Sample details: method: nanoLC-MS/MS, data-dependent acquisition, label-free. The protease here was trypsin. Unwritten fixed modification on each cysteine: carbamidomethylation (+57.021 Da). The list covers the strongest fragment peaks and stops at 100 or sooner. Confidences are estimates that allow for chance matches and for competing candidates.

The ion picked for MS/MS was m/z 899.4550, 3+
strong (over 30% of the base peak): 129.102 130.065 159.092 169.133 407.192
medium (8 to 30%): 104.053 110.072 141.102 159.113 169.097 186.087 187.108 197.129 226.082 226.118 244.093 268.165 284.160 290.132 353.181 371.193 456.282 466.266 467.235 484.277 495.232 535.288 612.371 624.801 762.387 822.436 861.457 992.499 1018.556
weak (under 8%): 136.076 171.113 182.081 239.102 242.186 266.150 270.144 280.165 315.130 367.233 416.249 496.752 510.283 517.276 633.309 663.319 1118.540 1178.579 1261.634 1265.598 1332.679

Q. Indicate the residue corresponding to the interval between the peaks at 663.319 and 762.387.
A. The peaks are 99.068 apart, matching valine (V) with residue mass 99.068.

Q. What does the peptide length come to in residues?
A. Number of residues: 25.

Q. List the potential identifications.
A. DKNHPAVVMWSVANEPVSSLKPAGY (confidence 0.99)

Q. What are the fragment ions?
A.
W immonium	159.092
y4	407.192
int. PV-CO	169.133
y10	1018.556
int. PV	197.129
int. PVSSLK	612.371
int. PA	169.097
y8	822.436
y5	535.288
int. PVS	284.160
b4	495.232
b8	861.457
b9	992.499
int. PA-CO	141.102
M immonium	104.053
b7	762.387
int. PVSS	371.193
int. PAV	268.165
int. PVSSL	484.277
int. SV-CO	159.113
int. AN	186.087
b2-H2O	226.118
a4	467.235
int. SV	187.108
H immonium	110.072
int. NE	244.093
int. NE-H2O	226.082
b11	1265.598
b10	1178.579
b9++	496.752
y1	182.081
int. ANE	315.130
int. LK	242.186
b11++	633.309
y12	1261.634
y2	239.102
y13	1332.679
int. SSLK	416.249
b6	663.319
int. PVS-H2O	266.150
int. PAVV	367.233
Y immonium	136.076
int. AV	171.113

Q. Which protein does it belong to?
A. Beta-glucuronidase (Gusb, P06760), residues 433 to 457.

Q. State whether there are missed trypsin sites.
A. 1 in total, after K2.

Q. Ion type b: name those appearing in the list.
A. b4, b6, b7, b8, b9, b10 and b11.

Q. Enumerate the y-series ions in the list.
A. y1, y2, y4, y5, y8, y10, y12 and y13.